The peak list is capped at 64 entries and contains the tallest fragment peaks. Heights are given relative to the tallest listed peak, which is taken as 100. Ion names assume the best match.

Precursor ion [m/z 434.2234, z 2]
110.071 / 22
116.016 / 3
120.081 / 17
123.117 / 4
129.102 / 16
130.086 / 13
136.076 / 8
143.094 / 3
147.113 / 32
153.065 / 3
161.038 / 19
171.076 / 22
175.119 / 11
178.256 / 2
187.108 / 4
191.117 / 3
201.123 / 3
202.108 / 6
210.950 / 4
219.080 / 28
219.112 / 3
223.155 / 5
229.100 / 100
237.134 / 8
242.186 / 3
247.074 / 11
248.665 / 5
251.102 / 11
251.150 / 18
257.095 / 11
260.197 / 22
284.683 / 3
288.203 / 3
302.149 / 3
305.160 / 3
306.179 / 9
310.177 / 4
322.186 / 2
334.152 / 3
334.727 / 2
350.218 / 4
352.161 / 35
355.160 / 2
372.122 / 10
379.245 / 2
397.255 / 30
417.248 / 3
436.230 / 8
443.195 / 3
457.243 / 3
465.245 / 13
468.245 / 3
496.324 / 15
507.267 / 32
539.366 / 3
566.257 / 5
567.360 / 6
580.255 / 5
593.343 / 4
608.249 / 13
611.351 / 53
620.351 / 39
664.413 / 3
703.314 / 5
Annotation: 147.113 y_1+, 260.197 y_2+, 397.255 y_3+, 496.324 y_4+, 248.665 y_4++, 611.351 y_5+, 306.179 y_5++, 257.095 b_2+, 372.122 b_3+, 608.249 b_5+, 129.102 y_1-H2O+, 130.086 y_1-NH3+, 242.186 y_2-H2O+, 379.245 y_3-H2O+, 593.343 y_5-H2O+, 352.161 b_6-H2O++, 116.016 a_1+, 229.100 a_2+, 580.255 a_5+, 223.155 int HL-CO, 237.134 int VH, 251.150 int HL, 350.218 int VHL, 465.245 int IDVH, 110.071 imm. H
Interpretation: C[Pyro-carbamidomethyl]IDVHLK (75%)

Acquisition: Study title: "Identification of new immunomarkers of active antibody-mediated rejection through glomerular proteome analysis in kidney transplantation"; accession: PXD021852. The analysed material came from Homo sapiens. Experimental condition: material: laser-microdissected glomeruli from FFPE kidney allograft biopsy. The protein sample was treated with trypsin for digestion. Instrument used: Orbitrap Fusion Lumos.